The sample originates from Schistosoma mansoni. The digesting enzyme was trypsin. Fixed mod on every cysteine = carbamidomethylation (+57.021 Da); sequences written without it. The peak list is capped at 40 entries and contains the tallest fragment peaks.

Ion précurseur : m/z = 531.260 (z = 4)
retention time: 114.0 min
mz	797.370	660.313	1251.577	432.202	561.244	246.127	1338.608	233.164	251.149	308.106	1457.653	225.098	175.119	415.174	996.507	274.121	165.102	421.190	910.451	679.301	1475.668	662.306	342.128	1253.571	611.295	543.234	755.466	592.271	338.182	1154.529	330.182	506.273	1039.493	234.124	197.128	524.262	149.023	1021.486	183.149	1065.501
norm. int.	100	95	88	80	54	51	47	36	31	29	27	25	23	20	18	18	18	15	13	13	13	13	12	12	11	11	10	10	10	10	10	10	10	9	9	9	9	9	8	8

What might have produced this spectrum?
LFCILHSPDELHVEPCR (99%)

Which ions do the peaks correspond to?
175.119 = y1; 432.202 = y3; 561.244 = y4; 660.313 = y5; 797.370 = y6; 910.451 = y7; 1039.493 = y8; 1154.529 = y9; 1251.577 = y10; 1338.608 = y11; 1475.668 = y12; 421.190 = b3; 415.174 = y3-NH3; 543.234 = y4-H2O; 1021.486 = y8-H2O; 1457.653 = y12-H2O; 233.164 = a2; 225.098 = internal HS; 246.127 = internal CI-CO; 251.149 = internal LH; 274.121 = internal CI; 308.106 = internal FC; 338.182 = internal LHS; 342.128 = internal PDE; 524.262 = internal CILH; 592.271 = internal PDELH